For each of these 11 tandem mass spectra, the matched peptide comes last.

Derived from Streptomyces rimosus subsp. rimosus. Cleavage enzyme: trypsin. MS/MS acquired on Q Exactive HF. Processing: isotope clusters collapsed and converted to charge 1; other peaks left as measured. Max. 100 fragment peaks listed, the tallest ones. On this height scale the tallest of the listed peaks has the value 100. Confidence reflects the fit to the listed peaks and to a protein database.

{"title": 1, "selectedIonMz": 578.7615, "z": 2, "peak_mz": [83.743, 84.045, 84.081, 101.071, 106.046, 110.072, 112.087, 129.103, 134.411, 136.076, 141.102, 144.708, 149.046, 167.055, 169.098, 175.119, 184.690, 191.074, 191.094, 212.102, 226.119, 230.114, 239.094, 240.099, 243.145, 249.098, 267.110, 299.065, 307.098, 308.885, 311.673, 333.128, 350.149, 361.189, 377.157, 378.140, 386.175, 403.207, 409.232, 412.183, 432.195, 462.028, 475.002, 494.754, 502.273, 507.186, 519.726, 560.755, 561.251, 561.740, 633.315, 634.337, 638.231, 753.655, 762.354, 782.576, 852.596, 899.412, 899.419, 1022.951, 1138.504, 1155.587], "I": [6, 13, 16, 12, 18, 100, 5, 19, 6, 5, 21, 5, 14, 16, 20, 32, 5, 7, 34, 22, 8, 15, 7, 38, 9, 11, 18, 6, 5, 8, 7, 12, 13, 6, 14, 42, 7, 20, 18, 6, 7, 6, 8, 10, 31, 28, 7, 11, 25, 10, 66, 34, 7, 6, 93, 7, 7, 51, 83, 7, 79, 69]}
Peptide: QEHEMVNNR - secure
Modifications: none; Elemental formula: C45H73N17O17S; Precursor error: -0.6 ppm; Order not fixed by the main ion series: Q1-E2
Fragment annotation: immonium H (110.072); y6 (762.354); y5 (633.315); y7 (899.412); b3-NH3 (378.140); b2-H2O (240.099); y1 (175.119); y4 (502.273); b4-NH3 (507.186); y3 (403.207); internal EH (267.110); a2 (230.114); b3-H2O (377.157); immonium E-H2O (84.045); a1 (101.071); internal EH-H2O (249.098); y3-NH3 (386.175); b5-NH3 (638.231); immonium R-NH3 (112.087)

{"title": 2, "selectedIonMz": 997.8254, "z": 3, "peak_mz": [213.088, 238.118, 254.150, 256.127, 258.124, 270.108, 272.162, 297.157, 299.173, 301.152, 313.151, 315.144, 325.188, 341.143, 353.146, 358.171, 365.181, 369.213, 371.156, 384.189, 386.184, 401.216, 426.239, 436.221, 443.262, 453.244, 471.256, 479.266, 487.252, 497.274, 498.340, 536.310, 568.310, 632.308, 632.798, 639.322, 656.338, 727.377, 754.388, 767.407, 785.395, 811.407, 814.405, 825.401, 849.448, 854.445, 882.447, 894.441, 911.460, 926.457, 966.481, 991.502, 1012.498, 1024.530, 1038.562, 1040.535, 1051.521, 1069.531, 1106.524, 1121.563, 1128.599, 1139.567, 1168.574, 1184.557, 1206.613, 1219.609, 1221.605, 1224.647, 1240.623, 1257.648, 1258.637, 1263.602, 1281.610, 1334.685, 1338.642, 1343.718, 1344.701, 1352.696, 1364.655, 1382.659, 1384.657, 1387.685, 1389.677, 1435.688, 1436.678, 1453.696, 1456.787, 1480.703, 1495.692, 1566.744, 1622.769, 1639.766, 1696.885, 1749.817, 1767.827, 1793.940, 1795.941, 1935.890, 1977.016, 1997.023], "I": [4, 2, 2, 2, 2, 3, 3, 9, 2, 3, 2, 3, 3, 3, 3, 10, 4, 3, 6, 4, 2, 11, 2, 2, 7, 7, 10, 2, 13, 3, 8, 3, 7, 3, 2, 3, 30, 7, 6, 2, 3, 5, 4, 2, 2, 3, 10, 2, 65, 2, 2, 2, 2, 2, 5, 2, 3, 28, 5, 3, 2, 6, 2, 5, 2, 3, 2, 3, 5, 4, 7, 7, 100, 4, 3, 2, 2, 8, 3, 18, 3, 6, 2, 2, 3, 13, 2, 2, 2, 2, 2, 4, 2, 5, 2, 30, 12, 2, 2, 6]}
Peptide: TAQGLPAQSLAWGAWATPDGTPSAPSAPER - secure
Modifications: none; Elemental formula: C132H199N37O43; Precursor error: +0.7 ppm; Order not fixed by the main ion series: T1-Q3, A7-Q8, L10-A11, G13-A14, P25-A27, P28-R30
Fragment annotation: y13 (1281.610); y9 (911.460); y6 (656.338); y11 (1069.531); y14 (1382.659); y15 (1453.696); y3 (401.216); b5 (471.256); b4 (358.171); internal PAQ (297.157); b14 (1352.696); b6 (568.310); y13-H2O (1263.602); y7 (727.377); a5 (443.262); b5-H2O (453.244); internal TPDG (371.156); y18-H2O (1749.817); y12 (1184.557); b11 (1038.562); y3-NH3 (384.189); internal PD (213.088); y16 (1639.766); b14-H2O (1334.685); y8 (814.405); internal PAQSL (497.274); b3 (301.152); y11-H2O (1051.521); internal PDG (270.108); b4-NH3 (341.143); y14-H2O (1364.655); y15-NH3 (1436.678); y13-H2O 2+ (632.308); b9 (854.445); internal SLA (272.162); b12 (1224.647); internal AWG (315.144); y10 (1012.498); b8 (767.407); internal QGL (299.173); y15-H2O (1435.688); internal AWGA (386.184); y13-NH3 2+ (632.798); y9-NH3 (894.441); internal AW (258.124); y19-H2O (1935.890); internal SLA-H2O (254.150); y18 (1767.827)

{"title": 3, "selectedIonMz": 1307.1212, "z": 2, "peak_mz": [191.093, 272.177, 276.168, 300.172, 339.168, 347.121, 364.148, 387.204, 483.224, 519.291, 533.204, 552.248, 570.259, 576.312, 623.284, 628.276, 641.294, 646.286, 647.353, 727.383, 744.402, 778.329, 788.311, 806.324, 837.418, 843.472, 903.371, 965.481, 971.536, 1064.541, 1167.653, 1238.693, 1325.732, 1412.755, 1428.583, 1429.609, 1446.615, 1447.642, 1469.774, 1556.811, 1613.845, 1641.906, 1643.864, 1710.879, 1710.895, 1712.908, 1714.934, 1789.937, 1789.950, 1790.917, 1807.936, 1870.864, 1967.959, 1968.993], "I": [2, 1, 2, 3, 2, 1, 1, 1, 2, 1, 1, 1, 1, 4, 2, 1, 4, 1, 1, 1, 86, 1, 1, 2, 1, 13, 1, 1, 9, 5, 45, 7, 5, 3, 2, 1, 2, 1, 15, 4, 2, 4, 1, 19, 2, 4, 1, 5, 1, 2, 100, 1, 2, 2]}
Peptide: IWSSGDC(+57.02)PPGSGSSAPVQVPAGGSVTR - secure
Modifications: carbamidomethylation on C7; Elemental formula: C110H173N33O39S; Precursor error: -0.4 ppm; Order not fixed by the main ion series: I1-W2, S4-D6, P16-V17, G23-V25, T26-R27
Fragment annotation: y20 (1807.936); y8 (744.402); y12 (1167.653); y19 (1710.879); y16 (1469.774); y9 (843.472); y10 (971.536); y13 (1238.693); y20-H2O (1789.937); y14 (1325.732); y6 (576.312); y17 (1556.811); y15 (1412.755); b2 (300.172); y20-NH3 (1790.917); y18 (1613.845); b15 (1446.615); internal PPGSGS (483.224); y21 (1967.959); b7 (806.324); y2 (276.168); b15-H2O (1428.583); internal PPGS (339.168); y7 (647.353); b7-H2O (788.311); a2 (272.177); y5 (519.291); b6 (646.286); internal SSGD (347.121); y8-NH3 (727.383); b3 (387.204); b6-H2O (628.276); b8 (903.371)

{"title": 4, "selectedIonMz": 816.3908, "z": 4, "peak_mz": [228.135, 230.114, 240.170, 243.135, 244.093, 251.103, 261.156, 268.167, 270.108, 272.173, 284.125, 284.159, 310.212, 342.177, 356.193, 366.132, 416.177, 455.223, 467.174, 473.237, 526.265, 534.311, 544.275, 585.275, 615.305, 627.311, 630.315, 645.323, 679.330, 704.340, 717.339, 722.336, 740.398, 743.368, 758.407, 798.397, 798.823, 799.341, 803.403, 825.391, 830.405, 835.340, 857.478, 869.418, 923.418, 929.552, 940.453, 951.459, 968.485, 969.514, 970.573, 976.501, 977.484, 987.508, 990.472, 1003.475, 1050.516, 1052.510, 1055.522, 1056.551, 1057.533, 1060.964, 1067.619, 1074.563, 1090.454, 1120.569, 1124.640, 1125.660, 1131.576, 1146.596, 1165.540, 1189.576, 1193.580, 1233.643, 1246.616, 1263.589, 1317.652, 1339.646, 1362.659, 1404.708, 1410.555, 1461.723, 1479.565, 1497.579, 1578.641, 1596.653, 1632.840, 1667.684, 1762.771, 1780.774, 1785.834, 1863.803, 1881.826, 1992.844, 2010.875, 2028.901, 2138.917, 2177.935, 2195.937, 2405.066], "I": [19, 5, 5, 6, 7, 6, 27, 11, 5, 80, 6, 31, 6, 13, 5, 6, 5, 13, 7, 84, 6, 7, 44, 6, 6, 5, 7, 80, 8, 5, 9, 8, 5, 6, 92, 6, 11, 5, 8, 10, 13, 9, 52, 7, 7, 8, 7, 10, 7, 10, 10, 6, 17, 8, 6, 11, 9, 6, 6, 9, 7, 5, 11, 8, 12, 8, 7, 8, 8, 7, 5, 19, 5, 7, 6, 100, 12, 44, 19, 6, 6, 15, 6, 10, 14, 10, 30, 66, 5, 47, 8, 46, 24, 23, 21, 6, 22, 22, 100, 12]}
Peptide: SNDGSWSSHWEHSVALTEQGPLVLTAPDGGK - secure
Modifications: none; Elemental formula: C142H212N40O49; Precursor error: +0.4 ppm; Order not fixed by the main ion series: S1-H12, P27-D28, G29-K31
Fragment annotation: b20 (2195.937); y8 (758.407); y5 (473.237); y7 (645.323); b15 (1667.684); y9 (857.478); b16 (1780.774); b17-H2O (1863.803); y6 (544.275); y3 (261.156); b17 (1881.826); b18-H2O (1992.844); b19 (2138.917); b20-H2O (2177.935); b18 (2010.875); b14-H2O (1578.641); y5-H2O (455.223); internal GPL (268.167); b14 2+ (798.823); y11 (1067.619); y10 (970.573); b13 (1497.579); b14 (1596.653); y12 (1124.640); y11 2+ (534.311); b13-H2O (1479.565); y6-H2O (526.265); internal APD (284.125); b12 (1410.555); internal PLV (310.212); b16-H2O (1762.771); b19-H2O 2+ (1060.964); internal PDG (270.108); internal TEQG (416.177); y8-H2O (740.398); y7-H2O (627.311)

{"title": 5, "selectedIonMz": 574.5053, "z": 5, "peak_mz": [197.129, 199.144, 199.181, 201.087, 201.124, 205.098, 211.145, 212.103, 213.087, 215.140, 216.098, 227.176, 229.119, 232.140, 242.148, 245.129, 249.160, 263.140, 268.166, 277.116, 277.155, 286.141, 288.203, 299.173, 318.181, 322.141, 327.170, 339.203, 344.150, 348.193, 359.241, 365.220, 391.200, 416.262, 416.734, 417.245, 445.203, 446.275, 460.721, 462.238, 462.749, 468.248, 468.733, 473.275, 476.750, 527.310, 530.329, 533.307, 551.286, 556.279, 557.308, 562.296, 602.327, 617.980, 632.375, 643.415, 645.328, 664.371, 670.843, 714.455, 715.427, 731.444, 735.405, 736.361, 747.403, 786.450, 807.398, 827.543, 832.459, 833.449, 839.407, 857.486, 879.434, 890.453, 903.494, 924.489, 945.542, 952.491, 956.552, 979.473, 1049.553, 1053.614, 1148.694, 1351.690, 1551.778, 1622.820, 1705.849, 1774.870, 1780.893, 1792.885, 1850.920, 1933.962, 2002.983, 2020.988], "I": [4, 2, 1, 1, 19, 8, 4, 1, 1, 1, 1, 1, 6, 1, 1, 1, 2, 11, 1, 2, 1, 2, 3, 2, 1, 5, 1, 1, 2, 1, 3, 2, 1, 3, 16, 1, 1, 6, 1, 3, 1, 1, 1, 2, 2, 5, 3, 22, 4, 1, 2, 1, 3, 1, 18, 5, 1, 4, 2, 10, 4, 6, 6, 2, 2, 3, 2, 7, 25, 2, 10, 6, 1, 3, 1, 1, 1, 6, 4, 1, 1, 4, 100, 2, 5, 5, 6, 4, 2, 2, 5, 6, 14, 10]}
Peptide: DLGATVHIGHAAAHLAEDATSVVVSSAIR - probable
Modifications: none; Elemental formula: C123H202N38O41; Precursor error: +0.4 ppm; Order not fixed by the main ion series: D1-L2, A4-H14, L15-D18, T20-V22, I28-R29
Fragment annotation: y5 (533.307); a2 (201.124); y6 (632.375); b21-H2O (2020.988); b20-H2O (1933.962); y7 (731.444); b2 (229.119); y4 (446.275); b19 (1850.920); y3 (359.241); b18 2+ (890.453); y2 (288.203); b3 (286.141); b14 (1351.690)

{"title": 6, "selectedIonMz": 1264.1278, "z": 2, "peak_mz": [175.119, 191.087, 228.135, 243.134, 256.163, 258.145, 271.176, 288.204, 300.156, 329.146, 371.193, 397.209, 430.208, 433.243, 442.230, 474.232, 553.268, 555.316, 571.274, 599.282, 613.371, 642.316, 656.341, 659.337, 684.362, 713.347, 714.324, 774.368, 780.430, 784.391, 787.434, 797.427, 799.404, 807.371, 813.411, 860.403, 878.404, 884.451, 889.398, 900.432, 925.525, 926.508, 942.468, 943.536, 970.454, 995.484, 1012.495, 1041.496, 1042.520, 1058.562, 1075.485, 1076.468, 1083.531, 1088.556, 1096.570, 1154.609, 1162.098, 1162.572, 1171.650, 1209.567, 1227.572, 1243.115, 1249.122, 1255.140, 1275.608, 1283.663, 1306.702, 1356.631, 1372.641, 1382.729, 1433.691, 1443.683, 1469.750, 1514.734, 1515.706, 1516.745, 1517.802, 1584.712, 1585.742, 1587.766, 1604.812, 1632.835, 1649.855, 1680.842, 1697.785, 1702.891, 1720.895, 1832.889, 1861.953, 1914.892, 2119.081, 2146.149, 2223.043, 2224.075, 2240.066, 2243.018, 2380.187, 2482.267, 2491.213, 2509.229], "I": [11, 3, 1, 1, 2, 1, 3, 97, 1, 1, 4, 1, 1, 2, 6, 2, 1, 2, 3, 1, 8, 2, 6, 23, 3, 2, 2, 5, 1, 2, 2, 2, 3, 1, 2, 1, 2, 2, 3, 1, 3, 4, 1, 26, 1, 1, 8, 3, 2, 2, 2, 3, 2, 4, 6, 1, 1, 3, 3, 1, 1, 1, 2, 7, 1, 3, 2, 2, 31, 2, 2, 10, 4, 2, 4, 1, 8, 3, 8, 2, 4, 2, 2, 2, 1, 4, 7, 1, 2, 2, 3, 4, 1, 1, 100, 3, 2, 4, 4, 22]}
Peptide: FGFGPATEAYSVEIDSSRPLDLR - secure
Modifications: none; Elemental formula: C113H171N29O37; Precursor error: +0.8 ppm; Order not fixed by the main ion series: P5-E8, Y10-V12, S16-R18, P19-D21
Fragment annotation: b21 (2240.066); y2 (288.204); y8 (943.536); y1 (175.119); y5 (613.371); y15 (1720.895); precursor-H2O 2+ (1255.140); y8-NH3 (926.508); y13-NH3 (1469.750); y15-H2O (1702.891); y20 2+ (1088.556); y11-NH3 (1283.663); y19 (2119.081); y10 (1171.650); b15 (1584.712); y2-NH3 (271.176); y8-H2O (925.525); b18 (1914.892); y14-NH3 (1632.835); y12-NH3 (1382.729); y22 (2380.187); y9 (1058.562); b9 (878.404); y14 (1649.855); b8 (807.371); y10-NH3 (1154.609); b21-NH3 (2223.043); internal EI (243.134); b9-H2O (860.403); b12-H2O (1209.567); b12 (1227.572); y21 2+ (1162.098); y16-NH3 (1832.889)

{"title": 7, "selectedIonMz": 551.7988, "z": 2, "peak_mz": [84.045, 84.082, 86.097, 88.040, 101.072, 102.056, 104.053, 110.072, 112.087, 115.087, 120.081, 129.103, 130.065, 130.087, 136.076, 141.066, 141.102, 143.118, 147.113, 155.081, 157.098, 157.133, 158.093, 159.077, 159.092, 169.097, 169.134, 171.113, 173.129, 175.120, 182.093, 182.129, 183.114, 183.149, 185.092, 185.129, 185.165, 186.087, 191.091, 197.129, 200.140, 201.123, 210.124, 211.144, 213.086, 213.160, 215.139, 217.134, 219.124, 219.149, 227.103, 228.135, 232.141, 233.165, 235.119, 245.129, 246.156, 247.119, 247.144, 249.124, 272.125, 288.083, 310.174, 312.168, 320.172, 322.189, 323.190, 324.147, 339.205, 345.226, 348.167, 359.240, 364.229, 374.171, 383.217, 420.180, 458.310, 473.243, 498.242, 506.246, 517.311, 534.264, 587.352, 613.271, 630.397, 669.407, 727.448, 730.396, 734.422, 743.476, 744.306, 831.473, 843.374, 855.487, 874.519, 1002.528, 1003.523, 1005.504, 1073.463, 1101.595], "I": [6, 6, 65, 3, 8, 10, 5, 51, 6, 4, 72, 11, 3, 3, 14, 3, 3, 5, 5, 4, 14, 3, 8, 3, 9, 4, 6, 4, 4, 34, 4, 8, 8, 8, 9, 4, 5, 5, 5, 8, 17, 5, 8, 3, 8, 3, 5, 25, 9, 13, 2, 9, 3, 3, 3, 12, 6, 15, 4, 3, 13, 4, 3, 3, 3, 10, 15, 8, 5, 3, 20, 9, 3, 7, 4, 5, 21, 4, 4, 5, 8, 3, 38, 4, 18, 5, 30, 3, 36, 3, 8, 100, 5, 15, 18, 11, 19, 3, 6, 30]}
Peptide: VGDPFEVLAR - secure
Modifications: none; Elemental formula: C50H79N13O15; Precursor error: +1.1 ppm; Order not fixed by the main ion series: none
Fragment annotation: y7 (831.473); immonium F (120.081); immonium L/I (86.097); y5 (587.352); y6 (734.422); y1 (175.120); internal PF-CO (217.134); y4 (458.310); y9 (1003.523); b2 (157.098); b3 (272.125); internal PF (245.129); a2 (129.103); immonium E (102.056); y3 (359.240); internal DP-CO (185.092); y1-NH3 (158.093); internal DP (213.086); internal PFE (374.171); immonium E-H2O (84.045); immonium R-NH3 (112.087); y2 (246.156); internal VL-CO (185.165); internal PFEV (473.243); internal LA (185.129); internal LA-CO (157.133); immonium D (88.040); internal VL (213.160)

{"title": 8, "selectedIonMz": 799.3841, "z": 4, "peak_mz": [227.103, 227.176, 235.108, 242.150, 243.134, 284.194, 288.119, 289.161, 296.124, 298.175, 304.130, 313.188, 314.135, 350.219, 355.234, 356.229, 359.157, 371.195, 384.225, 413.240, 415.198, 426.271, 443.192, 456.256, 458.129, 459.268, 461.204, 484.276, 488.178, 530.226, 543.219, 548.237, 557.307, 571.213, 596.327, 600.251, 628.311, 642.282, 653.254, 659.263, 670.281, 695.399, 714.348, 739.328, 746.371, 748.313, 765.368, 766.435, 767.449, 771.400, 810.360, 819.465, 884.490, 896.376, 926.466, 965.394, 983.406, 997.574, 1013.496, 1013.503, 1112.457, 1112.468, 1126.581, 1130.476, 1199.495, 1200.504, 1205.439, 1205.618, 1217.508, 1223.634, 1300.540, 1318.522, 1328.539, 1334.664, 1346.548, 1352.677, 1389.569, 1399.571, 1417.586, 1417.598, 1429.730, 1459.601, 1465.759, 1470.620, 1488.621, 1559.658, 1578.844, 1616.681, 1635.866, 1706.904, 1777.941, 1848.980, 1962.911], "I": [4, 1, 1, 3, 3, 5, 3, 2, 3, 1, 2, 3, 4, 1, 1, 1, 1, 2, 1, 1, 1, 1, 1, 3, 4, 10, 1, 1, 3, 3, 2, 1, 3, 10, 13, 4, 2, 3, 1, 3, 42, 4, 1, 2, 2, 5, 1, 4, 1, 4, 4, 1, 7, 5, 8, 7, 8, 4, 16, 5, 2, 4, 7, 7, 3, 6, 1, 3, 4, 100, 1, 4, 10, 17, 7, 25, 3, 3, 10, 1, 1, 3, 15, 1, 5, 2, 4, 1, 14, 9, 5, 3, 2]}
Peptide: C(+57.02)C(+57.02)HLVPESFSEAAAGLIEPLSC(+57.02)AVHGLNR - secure
Modifications: carbamidomethylation on C1, carbamidomethylation on C2 and carbamidomethylation on C22; Elemental formula: C136H216N40O43S3; Precursor error: -1.1 ppm; Order not fixed by the main ion series: C1-H3, P6-E7, G26-L27, N28-R29
Fragment annotation: y11 (1223.634); b5 (670.281); y12 (1352.677); y12-H2O (1334.664); y9 (1013.496); y13 (1465.759); y15 (1635.866); y5 (596.327); b11-H2O (1328.539); y4 (459.268); b4 (571.213); b12 (1417.586); y16 (1706.904); y8 (926.466); b8 (983.406); y10 (1126.581); b11 (1346.548); b9 (1130.476); b8-H2O (965.394); b13 (1488.621); b7 (896.376); y17 (1777.941); b10 (1217.508); y6 (695.399); internal PE (227.103); b3 (458.129); y7 (766.435); y14 (1578.844); b9-H2O (1112.468); internal PES (314.135); b10-H2O 2+ (600.251); internal SEA (288.119); internal PES-H2O (296.124); internal AGL (242.150); a5 (642.282); internal IE (243.134); y11-H2O (1205.618); b12-H2O (1399.571); internal AAGL (313.188); b10-H2O (1199.495); y18 (1848.980); a4 (543.219); internal PLSC(+57.02)AV (628.311); y2 (289.161); b14 (1559.658); b15 (1616.681); internal GLIE (413.240); internal HLV (350.219); internal LI (227.176); internal PLS (298.175); internal PESF (461.204); internal SF (235.108); internal AGLI (355.234); b13-H2O (1470.620); internal PESFS (548.237); internal SEAA (359.157)

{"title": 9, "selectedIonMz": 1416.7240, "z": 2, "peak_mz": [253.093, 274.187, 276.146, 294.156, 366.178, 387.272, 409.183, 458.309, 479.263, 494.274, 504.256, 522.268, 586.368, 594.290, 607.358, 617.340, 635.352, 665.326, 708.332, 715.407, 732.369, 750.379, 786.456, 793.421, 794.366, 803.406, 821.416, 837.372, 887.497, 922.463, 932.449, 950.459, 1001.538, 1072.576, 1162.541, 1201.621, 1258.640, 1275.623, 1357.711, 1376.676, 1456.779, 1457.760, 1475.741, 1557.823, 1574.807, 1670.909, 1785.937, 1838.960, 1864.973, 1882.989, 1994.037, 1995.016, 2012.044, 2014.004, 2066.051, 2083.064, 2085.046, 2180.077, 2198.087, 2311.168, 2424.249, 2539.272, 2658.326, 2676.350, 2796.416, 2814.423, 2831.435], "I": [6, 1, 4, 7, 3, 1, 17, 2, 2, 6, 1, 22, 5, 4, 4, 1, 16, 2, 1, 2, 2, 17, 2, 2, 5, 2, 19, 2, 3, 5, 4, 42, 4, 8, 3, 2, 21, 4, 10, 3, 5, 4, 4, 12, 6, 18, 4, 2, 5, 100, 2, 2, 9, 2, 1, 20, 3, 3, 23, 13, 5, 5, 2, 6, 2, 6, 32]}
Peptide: GVHDLLDAEPDLTVVGEANTAEQALVR - secure
Modifications: none; Elemental formula: C121H198N34O44; Precursor error: +1.2 ppm; Order not fixed by the main ion series: G1-V2, T20-A21
Fragment annotation: y18 (1882.989); b9 (950.459); y21 (2198.087); b5 (522.268); y12 (1258.640); y20 (2083.064); b8 (821.416); y16 (1670.909); b4 (409.183); b7 (750.379); b6 (635.352); y22 (2311.168); y15 (1557.823); y13 (1357.711); y19 (2012.044); y10 (1072.576); b3 (294.156); b15 (1574.807); a5 (494.274); y25 (2676.350); internal HD (253.093); y24 (2539.272); y14 (1456.779); y23 (2424.249); y18-H2O (1864.973); a9 (922.463); y5 (586.368); b9-H2O (932.449); a6 (607.358); b12 (1275.623); b14 (1475.741); y17 (1785.937); b3-H2O (276.146); y9 (1001.538); b11 (1162.541); y21-H2O (2180.077); b13 (1376.676); internal HDL (366.178); y8 (887.497); b8-H2O (803.406); y11 (1201.621); b7-H2O (732.369); y19-H2O (1994.037); internal HDLL (479.263); y4 (458.309); y19-NH3 (1995.016); a8 (793.421); y6 (715.407); b26 (2658.326); y3 (387.272); y2 (274.187); b6-H2O (617.340); y20-NH3 (2066.051); b5-H2O (504.256)

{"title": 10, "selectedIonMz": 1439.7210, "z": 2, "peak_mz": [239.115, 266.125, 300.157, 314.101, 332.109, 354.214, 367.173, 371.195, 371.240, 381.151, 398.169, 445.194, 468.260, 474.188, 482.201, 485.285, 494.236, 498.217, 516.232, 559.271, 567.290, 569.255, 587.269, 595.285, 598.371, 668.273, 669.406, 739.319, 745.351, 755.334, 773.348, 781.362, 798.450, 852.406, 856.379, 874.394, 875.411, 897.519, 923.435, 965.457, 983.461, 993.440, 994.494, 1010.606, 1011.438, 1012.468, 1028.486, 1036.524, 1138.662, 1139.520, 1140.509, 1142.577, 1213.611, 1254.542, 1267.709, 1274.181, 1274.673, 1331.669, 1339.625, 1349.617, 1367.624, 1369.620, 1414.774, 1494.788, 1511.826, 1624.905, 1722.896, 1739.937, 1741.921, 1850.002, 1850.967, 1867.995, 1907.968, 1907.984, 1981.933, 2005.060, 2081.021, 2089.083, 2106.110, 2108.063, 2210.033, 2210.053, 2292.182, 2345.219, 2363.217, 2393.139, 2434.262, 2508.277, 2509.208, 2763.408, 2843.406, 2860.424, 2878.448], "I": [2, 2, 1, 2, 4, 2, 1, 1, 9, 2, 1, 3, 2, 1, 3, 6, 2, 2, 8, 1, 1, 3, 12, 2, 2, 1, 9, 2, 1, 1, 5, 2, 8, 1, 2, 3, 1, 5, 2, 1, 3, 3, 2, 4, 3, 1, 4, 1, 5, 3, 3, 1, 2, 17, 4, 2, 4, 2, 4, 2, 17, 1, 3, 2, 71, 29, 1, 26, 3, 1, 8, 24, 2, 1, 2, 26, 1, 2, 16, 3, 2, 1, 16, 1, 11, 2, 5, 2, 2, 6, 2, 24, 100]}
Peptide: DTDLAAWTHQDLPFEQLVEALNPVR - secure
Modifications: none; Elemental formula: C129H196N34O41; Precursor error: -0.8 ppm; Order not fixed by the main ion series: T2-D3, P23-R25
Fragment annotation: precursor (2878.448); y13 (1511.826); y14 (1624.905); y15 (1739.937); y17 (2005.060); y16 (1867.995); b11 (1254.542); b12 (1367.624); y18 (2106.110); y19 (2292.182); b6 (587.269); y20 (2363.217); y6 (669.406); y3 (371.240); y16-NH3 (1850.967); b5 (516.232); y7 (798.450); y24 (2763.408); y4 (485.285); y8 (897.519); y10 (1138.662); y21 (2434.262); b7 (773.348); y11 (1267.709); y9 (1010.606); b3 (332.109); y22 2+ isotope (1274.673); a12 (1339.625); b4 (445.194); b10 (1139.520); y12 (1414.774); b8 (874.394); internal THQD (482.201); b6-H2O (569.255); b9-H2O (993.440); y5 (598.371); internal HQD (381.151); y22 2+ (1274.181); y4-NH3 (468.260); y13-NH3 (1494.788); internal HQDL (494.236); b8-H2O (856.379); b19 (2210.033); b17 (1981.933); b12-H2O (1349.617); internal HQ (266.125); y3-NH3 (354.214); b5-H2O (498.217); internal TH (239.115); b3-H2O (314.101); y18-NH3 (2089.083); y15-NH3 (1722.896); y16-H2O (1850.002); y20-H2O (2345.219); internal DLA (300.157); b18 (2081.021); a6 (559.271); b7-H2O (755.334); a7 (745.351); internal EQL (371.195); internal THQ (367.173)

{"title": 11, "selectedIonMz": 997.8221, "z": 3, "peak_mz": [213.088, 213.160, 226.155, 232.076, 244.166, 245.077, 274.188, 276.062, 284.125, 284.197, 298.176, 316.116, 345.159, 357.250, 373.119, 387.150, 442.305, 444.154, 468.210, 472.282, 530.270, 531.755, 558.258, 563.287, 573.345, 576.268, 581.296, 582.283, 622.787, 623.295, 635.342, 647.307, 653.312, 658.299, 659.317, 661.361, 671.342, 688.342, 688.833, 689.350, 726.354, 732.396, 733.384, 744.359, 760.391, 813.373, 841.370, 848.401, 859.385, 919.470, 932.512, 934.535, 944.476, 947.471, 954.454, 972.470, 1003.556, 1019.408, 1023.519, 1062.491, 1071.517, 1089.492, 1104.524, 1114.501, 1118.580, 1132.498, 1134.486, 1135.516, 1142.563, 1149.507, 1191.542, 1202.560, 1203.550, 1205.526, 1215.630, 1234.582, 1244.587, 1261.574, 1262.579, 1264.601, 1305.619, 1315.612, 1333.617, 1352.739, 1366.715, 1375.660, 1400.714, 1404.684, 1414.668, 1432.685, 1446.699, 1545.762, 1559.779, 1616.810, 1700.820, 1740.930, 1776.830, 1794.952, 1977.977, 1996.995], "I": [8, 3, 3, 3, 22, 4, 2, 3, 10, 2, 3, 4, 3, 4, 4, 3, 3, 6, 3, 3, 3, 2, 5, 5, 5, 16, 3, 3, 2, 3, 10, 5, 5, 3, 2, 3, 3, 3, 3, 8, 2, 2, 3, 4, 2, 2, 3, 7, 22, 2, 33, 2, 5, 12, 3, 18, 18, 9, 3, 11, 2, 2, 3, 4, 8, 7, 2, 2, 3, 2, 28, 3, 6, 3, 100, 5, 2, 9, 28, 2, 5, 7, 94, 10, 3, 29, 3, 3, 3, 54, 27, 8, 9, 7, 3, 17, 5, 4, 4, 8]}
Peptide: KISLMC(+57.02)DVDEAAVIAC(+57.02)PDAPSIYDIPK - secure
Modifications: carbamidomethylation on C6 and carbamidomethylation on C16; Elemental formula: C130H211N31O43S3; Precursor error: +0.2 ppm; Order not fixed by the main ion series: K1-L4, C6-D7, P20-I22, P26-K27
Fragment annotation: y11 (1215.630); b12 (1333.617); b13 (1432.685); y8 (932.512); y12 (1375.660); b10 (1191.542); b11 (1262.579); y13 (1446.699); y2 (244.166); y9 (1003.556); internal PSIYD (576.268); b8 (947.471); b9 (1062.491); y5 (635.342); internal PDA (284.125); y14 (1559.779); internal PSIYDI (689.350); b14 (1545.762); y10 (1118.580); internal PD (213.088); b12-H2O (1315.612); b7 (848.401); b15 (1616.810); internal AC(+57.02)PD (444.154); b5 (573.345); a11 (1234.582); a12 (1305.619); b16 (1776.830); internal C(+57.02)PD (373.119); internal DE (245.077); y3 (357.250); internal DEA (316.116); internal AC(+57.02) (232.076); internal PSI (298.176); internal PDAPSI (581.296); internal VI (213.160); y4 (472.282); b4 (442.305); a13 (1404.684); internal PDAPS (468.210); y2-H2O (226.155); internal DEAA (387.150); internal IAC(+57.02) (345.159); b13-H2O (1414.668); internal AVI (284.197); b11-H2O 2+ (622.787); b9 2+ (531.755)